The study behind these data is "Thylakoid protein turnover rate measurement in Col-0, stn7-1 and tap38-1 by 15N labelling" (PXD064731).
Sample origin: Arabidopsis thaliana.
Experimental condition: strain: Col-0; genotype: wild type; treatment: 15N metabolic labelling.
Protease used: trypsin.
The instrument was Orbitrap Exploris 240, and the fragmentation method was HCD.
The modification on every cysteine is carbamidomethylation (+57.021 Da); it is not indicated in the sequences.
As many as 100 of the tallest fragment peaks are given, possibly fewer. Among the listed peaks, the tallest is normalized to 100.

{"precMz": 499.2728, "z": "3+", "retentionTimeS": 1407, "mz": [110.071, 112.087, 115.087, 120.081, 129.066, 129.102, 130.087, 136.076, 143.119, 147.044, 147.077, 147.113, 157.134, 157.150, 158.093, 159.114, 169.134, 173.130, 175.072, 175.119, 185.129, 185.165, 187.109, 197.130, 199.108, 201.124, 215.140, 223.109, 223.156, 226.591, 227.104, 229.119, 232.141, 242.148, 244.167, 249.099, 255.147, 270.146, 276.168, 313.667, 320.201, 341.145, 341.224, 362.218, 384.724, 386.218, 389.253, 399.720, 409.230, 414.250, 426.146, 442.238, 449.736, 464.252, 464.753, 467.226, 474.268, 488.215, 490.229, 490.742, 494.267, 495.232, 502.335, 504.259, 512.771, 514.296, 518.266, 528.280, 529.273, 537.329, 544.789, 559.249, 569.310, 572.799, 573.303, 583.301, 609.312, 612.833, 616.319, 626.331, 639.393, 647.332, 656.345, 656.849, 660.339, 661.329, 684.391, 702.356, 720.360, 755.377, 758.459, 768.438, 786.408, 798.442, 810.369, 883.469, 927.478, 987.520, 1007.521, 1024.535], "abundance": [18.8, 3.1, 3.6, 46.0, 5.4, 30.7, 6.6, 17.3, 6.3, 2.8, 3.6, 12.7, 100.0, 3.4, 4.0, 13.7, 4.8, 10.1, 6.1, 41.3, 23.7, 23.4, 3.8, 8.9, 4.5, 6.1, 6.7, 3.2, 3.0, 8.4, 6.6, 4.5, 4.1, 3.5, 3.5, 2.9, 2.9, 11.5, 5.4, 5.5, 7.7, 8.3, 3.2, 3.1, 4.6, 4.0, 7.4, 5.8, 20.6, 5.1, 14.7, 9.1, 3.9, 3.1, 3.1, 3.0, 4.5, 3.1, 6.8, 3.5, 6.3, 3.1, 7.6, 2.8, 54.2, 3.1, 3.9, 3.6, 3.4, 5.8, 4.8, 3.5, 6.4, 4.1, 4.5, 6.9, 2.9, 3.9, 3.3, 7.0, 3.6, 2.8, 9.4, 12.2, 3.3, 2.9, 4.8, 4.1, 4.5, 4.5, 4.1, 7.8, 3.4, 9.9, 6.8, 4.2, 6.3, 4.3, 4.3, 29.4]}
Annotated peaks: a2 (157.134), y8^2+ (512.771), immonium F (120.081), y1 (175.119), y8 (1024.535), b2 (185.129), y3 (409.230), immonium H (110.071), y11^2+ isotope (656.849), internal IS-28 (173.130), y6 (798.442), y11^2+ (656.345), internal PEN (341.145), internal PE (227.104), y9^2+ (569.310), y7 (927.478), internal IS (201.124), internal SS (175.072), y6^2+ (399.720), y4 (537.329), y5 (684.391), internal PE-28 (199.108), y8-17 (1007.521), y1-17 (158.093), y10^2+ (612.833), internal SS-28 (147.077), a3 (244.167), internal PENF (488.215), y7^2+ isotope (464.753), y7^2+ (464.252), immonium R-17 (112.087), y11-18^2+ (647.332), y8-17^2+ (504.259)
Suggested sequence: AISSLPENFKPHR (0.99)
Elemental formula: C67H106N20O19; Mass error: +1.5 ppm; Intensity explained: 54%; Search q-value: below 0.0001; Precursor neutral mass: 1494.797 Da; Order not shown by the fragments: A1-I2, P11-H12